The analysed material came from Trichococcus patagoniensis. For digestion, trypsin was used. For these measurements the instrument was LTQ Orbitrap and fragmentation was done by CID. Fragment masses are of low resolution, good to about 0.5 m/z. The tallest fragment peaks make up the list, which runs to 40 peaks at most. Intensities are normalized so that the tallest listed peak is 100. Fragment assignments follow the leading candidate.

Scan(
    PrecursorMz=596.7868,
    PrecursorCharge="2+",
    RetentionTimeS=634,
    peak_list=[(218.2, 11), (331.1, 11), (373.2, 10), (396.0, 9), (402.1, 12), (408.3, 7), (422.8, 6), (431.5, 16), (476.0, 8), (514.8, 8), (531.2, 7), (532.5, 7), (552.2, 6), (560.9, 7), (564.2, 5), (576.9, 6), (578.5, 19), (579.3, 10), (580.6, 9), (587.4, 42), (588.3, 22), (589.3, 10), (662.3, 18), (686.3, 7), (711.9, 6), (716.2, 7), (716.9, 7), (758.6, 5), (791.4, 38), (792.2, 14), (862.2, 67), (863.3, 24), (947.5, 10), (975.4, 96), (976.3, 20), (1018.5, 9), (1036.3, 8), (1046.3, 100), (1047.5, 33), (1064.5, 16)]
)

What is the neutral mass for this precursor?
With 1.00728 as the proton mass, (m/z − 1.00728) × 2 = 1191.559 Da.

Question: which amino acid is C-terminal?
Residue: lysine (K).

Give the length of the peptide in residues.
10 residues long.

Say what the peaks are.
y2 218.2
y3 331.1
b3 373.2
y4 402.1
b7^2 431.5
y5 531.2
precursor-H2O^2 587.4
b5 662.3
b6 791.4
b7 862.2
b7+i 863.3
b8 975.4
b8+i 976.3
y9-H2O or a9 1018.5
y9 1036.3
b9 1046.3
b9+i 1047.5

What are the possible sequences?
RSEC[Carbamidomethyl]EEALAK
Est. probability: 99%

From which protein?
Galactokinase (galK, A0A2T5IGK5), residues 228 to 237.

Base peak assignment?
That's b9 at m/z 1046.3, in other words the first 9 residues (RSECEEALA), charge 1+.